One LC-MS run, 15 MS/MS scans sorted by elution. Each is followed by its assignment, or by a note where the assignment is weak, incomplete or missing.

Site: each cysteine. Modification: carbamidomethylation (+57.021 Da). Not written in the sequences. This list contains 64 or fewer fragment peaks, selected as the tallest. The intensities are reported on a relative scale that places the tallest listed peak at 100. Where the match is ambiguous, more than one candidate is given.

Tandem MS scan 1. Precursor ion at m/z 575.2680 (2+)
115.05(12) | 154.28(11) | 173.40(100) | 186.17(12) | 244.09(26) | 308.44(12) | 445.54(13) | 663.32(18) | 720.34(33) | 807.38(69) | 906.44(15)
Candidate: GGEVSGSGSAWR
ID confidence: good, 90%
Modifications: none
Elemental formula: C47H72N16O18
Error: +0.3 ppm
Matched intensity: 54%
Cleavages seen: 5 of 11
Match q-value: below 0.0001
Taxon: Ferrimicrobium acidiphilum
Peak labels: [(663.32, "y6"), (720.34, "y7 +G"), (807.38, "y8 +S"), (906.44, "y9 +V"), (115.05, "b2 +GG"), (244.09, "b3 +E")]

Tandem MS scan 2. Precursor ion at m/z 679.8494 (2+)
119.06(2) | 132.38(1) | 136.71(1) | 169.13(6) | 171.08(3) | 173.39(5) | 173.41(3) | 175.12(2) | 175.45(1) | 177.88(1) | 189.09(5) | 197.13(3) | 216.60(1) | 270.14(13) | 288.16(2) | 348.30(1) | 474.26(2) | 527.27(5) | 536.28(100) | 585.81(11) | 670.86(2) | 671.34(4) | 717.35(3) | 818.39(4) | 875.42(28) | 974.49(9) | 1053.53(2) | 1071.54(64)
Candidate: STVPVGTNQ(+0.98)AIDR
ID confidence: tentative, 60%
Alternatives: STVPVGTN(+0.98)QAIDR - tentative, 40%
Taxon: Ferrimicrobium acidiphilum
Peak labels, assuming the first: [(175.12, "y1 +R"), (474.26, "y4 +AID"), (717.35, "y6 +NQ(+0.98)"), (818.39, "y7 +T"), (875.42, "y8 +G"), (974.49, "y9 +V"), (1071.54, "y10 +P"), (536.28, "y10++"), (585.81, "y11++ +V"), (189.09, "b2 +ST"), (288.16, "b3 +V"), (1053.53, "y10-H2O"), (527.27, "y10-H2O++"), (171.08, "b2-H2O"), (270.14, "b3-H2O"), (671.34, "precursor-NH3++"), (169.13, "int. VP-CO"), (197.13, "int. VP")]

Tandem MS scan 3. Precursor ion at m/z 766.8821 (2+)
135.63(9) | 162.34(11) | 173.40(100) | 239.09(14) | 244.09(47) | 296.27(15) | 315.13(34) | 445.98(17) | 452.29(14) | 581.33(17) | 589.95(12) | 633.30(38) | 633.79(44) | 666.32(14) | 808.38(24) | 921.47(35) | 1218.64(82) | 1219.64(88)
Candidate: NEAPTVIAAESSTSR
ID confidence: good, 90%
Modifications: none
Elemental formula: C62H105N19O26
Error: +1.2 ppm
Matched intensity: 53%
Cleavages seen: 5 of 14
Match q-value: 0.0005
Taxon: Ferrimicrobium acidiphilum
Peak labels: [(666.32, "y6"), (808.38, "y8 +AA"), (921.47, "y9 +I"), (1218.64, "y12 +PTV"), (244.09, "b2 +NE"), (315.13, "b3 +A"), (1219.64, "y12 isotope")]

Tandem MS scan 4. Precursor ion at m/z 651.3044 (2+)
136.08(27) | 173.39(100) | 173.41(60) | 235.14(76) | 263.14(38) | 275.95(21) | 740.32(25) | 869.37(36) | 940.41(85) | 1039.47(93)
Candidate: YVVAEDEYSAR
ID confidence: good, 90%
Modifications: none
Elemental formula: C57H84N14O21
Error: +0.5 ppm
Matched intensity: 68%
Cleavages seen: 4 of 10
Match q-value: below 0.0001
Taxon: Ferrimicrobium acidiphilum
Peak labels: [(740.32, "y6"), (869.37, "y7 +E"), (940.41, "y8 +A"), (1039.47, "y9 +V"), (263.14, "b2 +YV"), (235.14, "a2"), (136.08, "immonium Y")]

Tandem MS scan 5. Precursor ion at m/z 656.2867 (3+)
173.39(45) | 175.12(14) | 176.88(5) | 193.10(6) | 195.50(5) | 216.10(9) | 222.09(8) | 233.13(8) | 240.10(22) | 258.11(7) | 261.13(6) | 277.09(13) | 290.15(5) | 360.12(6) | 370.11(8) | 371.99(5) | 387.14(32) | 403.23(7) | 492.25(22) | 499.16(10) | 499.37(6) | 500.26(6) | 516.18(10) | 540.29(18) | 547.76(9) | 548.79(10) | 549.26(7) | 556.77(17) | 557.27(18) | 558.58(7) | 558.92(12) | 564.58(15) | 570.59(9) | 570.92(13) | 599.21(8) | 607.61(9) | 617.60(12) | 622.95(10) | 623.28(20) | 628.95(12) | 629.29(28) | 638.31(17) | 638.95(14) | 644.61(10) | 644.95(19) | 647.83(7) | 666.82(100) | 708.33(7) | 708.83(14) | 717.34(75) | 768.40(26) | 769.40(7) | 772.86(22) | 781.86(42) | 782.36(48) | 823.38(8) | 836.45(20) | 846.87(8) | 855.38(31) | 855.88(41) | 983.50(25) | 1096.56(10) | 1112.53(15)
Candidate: EQM(+15.99)ETGYESQLDHLDR
ID confidence: firm, 99%
Modifications: oxidation on M3
Elemental formula: C80H123N23O33S
Error: +0.4 ppm
Matched intensity: 65%
Cleavages seen: 12 of 15
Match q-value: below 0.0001
Taxon: Ferrimicrobium acidiphilum
Peak labels: [(175.12, "y1 +R"), (290.15, "y2 +D"), (403.23, "y3 +L"), (540.29, "y4 +H"), (768.40, "y6 +LD"), (983.50, "y8 +SQ"), (492.25, "y8++"), (1112.53, "y9 +E"), (556.77, "y9++"), (638.31, "y10++ +Y"), (666.82, "y11++ +G"), (717.34, "y12++ +T"), (781.86, "y13++ +E"), (855.38, "y14++ +M(+15.99)"), (570.59, "y14+++"), (547.76, "y9-H2O++"), (708.33, "y12-H2O++"), (708.83, "y12-NH3++"), (772.86, "y13-H2O++"), (823.38, "y14-CH4SO++"), (846.87, "y14-NH3++"), (240.10, "b2-H2O"), (387.14, "b3-H2O"), (516.18, "b4-H2O"), (216.10, "int. SQ"), (277.09, "int. M(+15.99)E"), (557.27, "y9++ isotope"), (570.92, "y14+++ isotope"), (782.36, "y13++ isotope"), (855.88, "y14++ isotope")]

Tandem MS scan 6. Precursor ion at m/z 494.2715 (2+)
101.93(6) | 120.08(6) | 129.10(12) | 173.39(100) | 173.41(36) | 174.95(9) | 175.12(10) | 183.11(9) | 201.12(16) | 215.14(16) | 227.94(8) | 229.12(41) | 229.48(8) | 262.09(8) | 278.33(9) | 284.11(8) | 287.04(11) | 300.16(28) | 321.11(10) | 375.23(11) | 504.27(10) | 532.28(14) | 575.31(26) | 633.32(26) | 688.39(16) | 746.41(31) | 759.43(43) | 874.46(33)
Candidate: LDALAEDKL
ID confidence: firm, 99%
Modifications: none
Elemental formula: C43H74N10O16
Error: +0.0 ppm
Matched intensity: 40%
Cleavages seen: 6 of 8
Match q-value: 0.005
Taxon: Ferrimicrobium acidiphilum
Peak labels: [(375.23, "y3 +DKL"), (504.27, "y4 +E"), (575.31, "y5 +A"), (688.39, "y6 +L"), (759.43, "y7 +A"), (874.46, "y8 +D"), (229.12, "b2 +LD"), (300.16, "b3 +A"), (201.12, "a2")]

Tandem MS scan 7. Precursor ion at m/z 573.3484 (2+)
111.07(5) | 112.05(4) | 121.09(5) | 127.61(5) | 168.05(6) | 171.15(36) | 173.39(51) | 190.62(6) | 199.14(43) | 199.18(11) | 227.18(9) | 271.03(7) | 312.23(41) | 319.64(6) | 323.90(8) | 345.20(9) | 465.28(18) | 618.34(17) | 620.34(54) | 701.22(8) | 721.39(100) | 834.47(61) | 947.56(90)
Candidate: VVLLTGSLSTR
ID confidence: good, 90%
Modifications: none
Elemental formula: C50H92N14O16
Error: +0.6 ppm
Matched intensity: 77%
Cleavages seen: 4 of 10
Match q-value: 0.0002
Taxon: Ferrimicrobium acidiphilum
Peak labels: [(620.34, "y6"), (721.39, "y7 +T"), (834.47, "y8 +L"), (947.56, "y9 +L"), (199.14, "b2 +VV"), (312.23, "b3 +L"), (465.28, "y9-H2O++"), (171.15, "a2"), (199.18, "int. LL-CO"), (227.18, "int. LL")]

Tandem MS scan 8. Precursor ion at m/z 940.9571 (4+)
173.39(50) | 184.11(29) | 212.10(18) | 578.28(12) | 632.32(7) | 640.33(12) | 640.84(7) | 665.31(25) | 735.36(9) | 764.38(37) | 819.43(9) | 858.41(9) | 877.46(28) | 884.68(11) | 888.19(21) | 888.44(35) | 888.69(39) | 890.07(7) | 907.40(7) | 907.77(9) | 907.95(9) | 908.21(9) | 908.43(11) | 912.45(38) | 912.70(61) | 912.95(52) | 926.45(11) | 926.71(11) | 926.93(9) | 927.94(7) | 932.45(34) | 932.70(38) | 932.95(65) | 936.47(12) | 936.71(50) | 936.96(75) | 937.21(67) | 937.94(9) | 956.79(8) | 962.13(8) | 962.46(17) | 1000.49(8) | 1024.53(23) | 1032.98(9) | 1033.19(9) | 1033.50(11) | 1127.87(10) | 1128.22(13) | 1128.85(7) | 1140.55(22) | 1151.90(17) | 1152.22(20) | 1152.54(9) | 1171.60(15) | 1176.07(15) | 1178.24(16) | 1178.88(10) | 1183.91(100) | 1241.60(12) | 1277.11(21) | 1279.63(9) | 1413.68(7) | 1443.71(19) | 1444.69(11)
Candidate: NPPAGSYHLGTIAMANTGKPHSN(+0.98)GSQFFIVSGTSGEK
ID confidence: fair, 65%
Alternatives: NPPAGSYHLGTIAMAN(+0.98)TGKPHSNGSQFFIVSGTSGEK - speculative, 15%; NPPAGSYHLGTIAMANTGKPHSNGSQ(+0.98)FFIVSGTSGEK - speculative, 5%
Taxon: Ferrimicrobium acidiphilum
Peak labels, assuming the first: [(578.28, "y6"), (665.31, "y7 +S"), (764.38, "y8 +V"), (877.46, "y9 +I"), (1024.53, "y10 +F"), (1171.60, "y11 +F"), (1443.71, "y14 +GSQ"), (1140.55, "y22++"), (1176.07, "y23++ +A"), (1241.60, "y24++ +M"), (1277.11, "y25++ +A"), (1127.87, "y33+++"), (1183.91, "y35+++ +PA"), (888.19, "y35++++"), (912.45, "y36++++ +P"), (212.10, "b2 +NP"), (1279.63, "b13"), (640.33, "b13++"), (962.13, "b28+++"), (932.95, "b19-NH3++"), (184.11, "a2"), (936.71, "precursor-NH3++++"), (888.44, "y35++++ isotope"), (888.69, "y35++++ 2nd isotope"), (912.70, "y36++++ isotope"), (912.95, "y36++++ 2nd isotope"), (936.96, "precursor-NH3++++ isotope"), (937.21, "precursor-NH3++++ 2nd isotope"), (962.46, "b28+++ isotope")]

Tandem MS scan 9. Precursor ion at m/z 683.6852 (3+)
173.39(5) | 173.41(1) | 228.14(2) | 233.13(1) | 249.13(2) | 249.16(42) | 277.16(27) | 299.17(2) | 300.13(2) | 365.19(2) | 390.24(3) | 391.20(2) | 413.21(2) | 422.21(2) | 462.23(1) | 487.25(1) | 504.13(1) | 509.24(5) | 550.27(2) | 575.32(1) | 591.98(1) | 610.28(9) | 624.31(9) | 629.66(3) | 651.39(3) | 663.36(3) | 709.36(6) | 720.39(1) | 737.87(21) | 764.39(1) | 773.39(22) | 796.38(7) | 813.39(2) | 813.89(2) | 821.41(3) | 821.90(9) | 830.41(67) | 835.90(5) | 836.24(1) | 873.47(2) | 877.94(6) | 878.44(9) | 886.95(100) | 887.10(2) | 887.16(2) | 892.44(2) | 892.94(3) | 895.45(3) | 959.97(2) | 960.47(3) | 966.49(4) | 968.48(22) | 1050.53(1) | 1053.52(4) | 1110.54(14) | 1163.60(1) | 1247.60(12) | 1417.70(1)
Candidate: LYINAGGIHGSGLSVTSGW(+31.99)K
ID confidence: good, 90%
Modifications: dioxidation on W19
Elemental formula: C91H141N25O29
Error: +0.5 ppm
Matched intensity: 90%
Cleavages seen: 15 of 19
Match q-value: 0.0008
Peak labels: [(422.21, "y3 +GW(+31.99)K"), (509.24, "y4 +S"), (610.28, "y5 +T"), (709.36, "y6 +V"), (796.38, "y7 +S"), (966.49, "y9 +GL"), (1053.52, "y10 +S"), (1110.54, "y11 +G"), (1247.60, "y12 +H"), (624.31, "y12++"), (1417.70, "y14 +GI"), (737.87, "y15++ +G"), (773.39, "y16++ +A"), (830.41, "y17++ +N"), (886.95, "y18++ +I"), (968.48, "y19++ +Y"), (277.16, "b2 +LY"), (390.24, "b3 +I"), (575.32, "b5 +NA"), (720.39, "b15++"), (892.44, "y8-NH3"), (764.39, "y16-H2O++"), (821.41, "y17-H2O++"), (821.90, "y17-NH3++"), (877.94, "y18-H2O++"), (878.44, "y18-NH3++"), (959.97, "y19-NH3++"), (487.25, "b4-NH3"), (249.16, "a2"), (228.14, "int. IN"), (299.17, "int. INA"), (300.13, "int. NAGG"), (391.20, "int. YIN"), (462.23, "int. YINA"), (960.47, "y19-NH3++ isotope")]

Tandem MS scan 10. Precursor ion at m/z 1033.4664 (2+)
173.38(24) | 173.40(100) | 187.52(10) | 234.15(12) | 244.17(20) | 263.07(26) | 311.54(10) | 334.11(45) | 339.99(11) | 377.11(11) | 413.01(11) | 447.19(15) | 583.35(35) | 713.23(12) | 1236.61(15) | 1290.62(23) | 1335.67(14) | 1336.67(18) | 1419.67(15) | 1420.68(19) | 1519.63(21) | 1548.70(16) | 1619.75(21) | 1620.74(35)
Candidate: M(+15.99)DALAEQ(+0.98)TDADSFAPLEPK
ID confidence: good, 90%
Modifications: oxidation on M1 and deamidation on Q7
Elemental formula: C88H136N20O35S
Error: -0.7 ppm
Matched intensity: 50%
Cleavages seen: 8 of 18
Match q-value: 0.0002
Taxon: Ferrimicrobium acidiphilum
Peak labels: [(244.17, "y2 +PK"), (583.35, "y5 +PLE"), (1290.62, "y12"), (1419.67, "y13 +Q(+0.98)"), (1548.70, "y14 +E"), (1619.75, "y15 +A"), (263.07, "b2 +M(+15.99)D"), (334.11, "b3 +A"), (447.19, "b4 +L"), (1420.68, "y13 isotope"), (1620.74, "y15 isotope")]

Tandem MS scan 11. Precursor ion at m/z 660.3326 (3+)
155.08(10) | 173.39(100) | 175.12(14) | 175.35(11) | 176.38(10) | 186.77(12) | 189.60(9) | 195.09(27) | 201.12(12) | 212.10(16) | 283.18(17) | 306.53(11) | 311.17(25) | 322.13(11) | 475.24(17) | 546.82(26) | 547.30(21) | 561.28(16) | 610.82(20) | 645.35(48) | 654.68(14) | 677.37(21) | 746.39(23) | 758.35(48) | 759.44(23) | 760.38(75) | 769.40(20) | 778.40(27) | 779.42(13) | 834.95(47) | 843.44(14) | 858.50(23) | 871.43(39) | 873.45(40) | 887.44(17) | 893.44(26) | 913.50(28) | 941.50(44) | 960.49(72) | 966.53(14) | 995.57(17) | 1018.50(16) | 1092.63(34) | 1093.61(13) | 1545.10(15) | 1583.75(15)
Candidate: GHYAITDLFSLDGIYHR picked at isotope +1
ID confidence: firm, 99%
Modifications: none
Elemental formula: C91H132N24O26
Matched intensity: 39%
Cleavages seen: 9 of 16
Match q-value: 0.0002
Taxon: Ferrimicrobium acidiphilum
Peak labels: [(175.12, "y1 +R"), (475.24, "y3 +YH"), (645.35, "y5 +GI"), (760.38, "y6 +D"), (873.45, "y7 +L"), (960.49, "y8 +S"), (610.82, "y10++ +LF"), (195.09, "b2 +GH"), (758.35, "b7"), (871.43, "b8 +L"), (1018.50, "b9 +F"), (893.44, "b16-H2O++"), (843.44, "a8")]

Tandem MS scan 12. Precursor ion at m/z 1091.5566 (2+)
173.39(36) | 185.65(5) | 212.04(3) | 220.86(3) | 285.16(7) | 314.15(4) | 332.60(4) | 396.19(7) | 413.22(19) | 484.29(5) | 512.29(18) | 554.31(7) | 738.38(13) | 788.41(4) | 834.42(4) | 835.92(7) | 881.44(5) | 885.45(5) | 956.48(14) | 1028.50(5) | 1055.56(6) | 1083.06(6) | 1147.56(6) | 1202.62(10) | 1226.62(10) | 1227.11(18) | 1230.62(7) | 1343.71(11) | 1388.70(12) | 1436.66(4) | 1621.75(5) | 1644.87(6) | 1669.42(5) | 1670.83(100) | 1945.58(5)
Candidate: VQGQVPNAWFVAFGPEPNPK
ID confidence: good, 90%
Modifications: none
Elemental formula: C103H148N26O27
Error: -1.0 ppm
Matched intensity: 59%
Cleavages seen: 9 of 19
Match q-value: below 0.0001
Taxon: Ferrimicrobium acidiphilum
Peak labels: [(738.38, "y7"), (885.45, "y8 +F"), (956.48, "y9 +A"), (1055.56, "y10 +V"), (1202.62, "y11 +F"), (1388.70, "y12 +W"), (1670.83, "y15 +PNA"), (835.92, "y15++"), (285.16, "b3 +VQG"), (413.22, "b4 +Q"), (512.29, "b5 +V"), (396.19, "b4-NH3"), (484.29, "a5"), (314.15, "int. QGQ")]

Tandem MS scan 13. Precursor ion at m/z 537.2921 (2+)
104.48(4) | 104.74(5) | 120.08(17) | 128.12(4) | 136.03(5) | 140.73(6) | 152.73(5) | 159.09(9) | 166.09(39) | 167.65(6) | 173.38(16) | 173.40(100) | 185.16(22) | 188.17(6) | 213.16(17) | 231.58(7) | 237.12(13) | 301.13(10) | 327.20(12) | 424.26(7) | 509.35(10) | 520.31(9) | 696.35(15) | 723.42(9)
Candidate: VINPIWNAF
ID confidence: firm, 99%
Modifications: none
Elemental formula: C53H76N12O12
Error: -0.9 ppm
Matched intensity: 47%
Cleavages seen: 6 of 8
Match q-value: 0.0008
Taxon: Ferrimicrobium acidiphilum
Peak labels: [(166.09, "y1 +F"), (237.12, "y2 +A"), (213.16, "b2 +VI"), (327.20, "b3 +N"), (424.26, "b4 +P"), (723.42, "b6 +IW"), (520.31, "b5-NH3"), (185.16, "a2"), (301.13, "int. WN"), (120.08, "immonium F"), (159.09, "immonium W")]

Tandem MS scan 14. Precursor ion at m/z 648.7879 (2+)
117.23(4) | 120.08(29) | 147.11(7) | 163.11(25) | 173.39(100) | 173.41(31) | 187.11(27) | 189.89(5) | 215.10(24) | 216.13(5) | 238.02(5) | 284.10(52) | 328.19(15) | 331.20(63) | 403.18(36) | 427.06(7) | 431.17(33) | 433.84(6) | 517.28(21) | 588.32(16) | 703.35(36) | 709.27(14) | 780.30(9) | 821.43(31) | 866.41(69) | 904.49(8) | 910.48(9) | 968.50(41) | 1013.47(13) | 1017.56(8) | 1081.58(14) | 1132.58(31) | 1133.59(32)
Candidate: WN(-17.03)FYDAWPSK
ID confidence: fair, 75%
Peak labels: [(147.11, "y1 +K"), (331.20, "y3 +PS"), (517.28, "y4 +W"), (588.32, "y5 +A"), (703.35, "y6 +D"), (866.41, "y7 +Y"), (1013.47, "y8 +F"), (284.10, "b2 +WN(-17.03)"), (431.17, "b3 +F"), (709.27, "b5 +YD"), (780.30, "b6 +A"), (216.13, "y2-H2O"), (403.18, "a3"), (120.08, "immonium F")]

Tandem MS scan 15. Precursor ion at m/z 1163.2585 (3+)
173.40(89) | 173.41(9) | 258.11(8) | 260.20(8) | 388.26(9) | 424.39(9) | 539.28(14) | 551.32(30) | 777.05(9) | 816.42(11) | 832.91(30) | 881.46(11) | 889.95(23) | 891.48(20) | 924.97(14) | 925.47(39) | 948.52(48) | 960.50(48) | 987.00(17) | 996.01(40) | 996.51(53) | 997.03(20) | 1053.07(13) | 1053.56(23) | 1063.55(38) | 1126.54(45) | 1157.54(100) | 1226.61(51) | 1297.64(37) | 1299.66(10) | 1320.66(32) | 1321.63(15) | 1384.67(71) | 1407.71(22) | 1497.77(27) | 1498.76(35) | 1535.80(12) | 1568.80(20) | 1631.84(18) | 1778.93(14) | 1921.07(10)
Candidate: SLESVHSGSLEPAIQEIAAAISAYDGPSGVYQLK
ID confidence: good, 90%
Modifications: none
Elemental formula: C154H243N39O53
Error: +0.5 ppm
Matched intensity: 61%
Cleavages seen: 16 of 33
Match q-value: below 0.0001
Taxon: Ferrimicrobium acidiphilum
Peak labels: [(260.20, "y2 +LK"), (388.26, "y3 +Q"), (551.32, "y4 +Y"), (891.48, "y8"), (948.52, "y9 +G"), (1063.55, "y10 +D"), (1226.61, "y11 +Y"), (1297.64, "y12 +A"), (1384.67, "y13 +S"), (1497.77, "y14 +I"), (1568.80, "y15 +A"), (1126.54, "b11"), (1407.71, "b14 +PAI"), (1535.80, "b15 +Q"), (832.91, "b16++ +E"), (924.97, "b18++ +IA"), (960.50, "b19++ +A"), (996.01, "b20++ +A"), (987.00, "b20-H2O++"), (258.11, "int. QE"), (539.28, "int. PAIQE"), (996.51, "b20++ isotope"), (1498.76, "y14 isotope")]

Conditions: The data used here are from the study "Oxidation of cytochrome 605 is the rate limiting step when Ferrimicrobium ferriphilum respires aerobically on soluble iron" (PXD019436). The analysed material came from Ferrimicrobium acidiphilum DSM 19497. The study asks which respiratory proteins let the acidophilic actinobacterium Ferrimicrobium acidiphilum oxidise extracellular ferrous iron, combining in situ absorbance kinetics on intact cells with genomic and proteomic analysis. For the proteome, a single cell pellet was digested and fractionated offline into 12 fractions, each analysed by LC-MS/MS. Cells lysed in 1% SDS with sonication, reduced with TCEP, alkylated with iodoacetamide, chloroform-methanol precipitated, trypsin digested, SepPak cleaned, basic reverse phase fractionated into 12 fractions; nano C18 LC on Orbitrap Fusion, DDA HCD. Recorded for this sample: run type: fraction series; strain: DSM 19497; material: cells; fraction: basic reverse phase fraction 03. enzyme=trypsin. Instrument: Orbitrap Fusion; fragmentation: HCD.